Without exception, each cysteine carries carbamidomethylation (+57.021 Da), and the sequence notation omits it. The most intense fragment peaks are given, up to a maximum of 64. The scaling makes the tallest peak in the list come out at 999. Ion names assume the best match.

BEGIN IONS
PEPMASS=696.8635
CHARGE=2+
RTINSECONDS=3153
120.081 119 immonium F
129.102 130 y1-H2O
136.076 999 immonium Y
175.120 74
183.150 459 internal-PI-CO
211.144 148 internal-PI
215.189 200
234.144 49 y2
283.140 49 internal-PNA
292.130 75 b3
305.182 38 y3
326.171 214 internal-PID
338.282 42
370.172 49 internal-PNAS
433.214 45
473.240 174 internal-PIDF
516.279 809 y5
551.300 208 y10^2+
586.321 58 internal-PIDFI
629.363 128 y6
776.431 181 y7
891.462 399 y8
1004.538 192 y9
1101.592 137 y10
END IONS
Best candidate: GAYPIDFIPNASK
Confidence in the match: 0.99
Molecular formula: C65H97N15O19 | Explained intensity: 93% | Bond coverage: 8 of 12 | Neutral mass: 1391.712 Da | Stretches of unproven order: G1-Y3, P9-N10, S12-K13

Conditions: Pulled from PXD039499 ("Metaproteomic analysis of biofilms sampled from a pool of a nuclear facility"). Conditions of this sample: organism: biofilm bacterial community (Sphingomonas, Caulobacter, Acidovorax); material: biofilm scraped from pool wall; setting: storage pool for radioactive materials in a nuclear facility. The protease here was trypsin. MS/MS acquired on Q Exactive HF.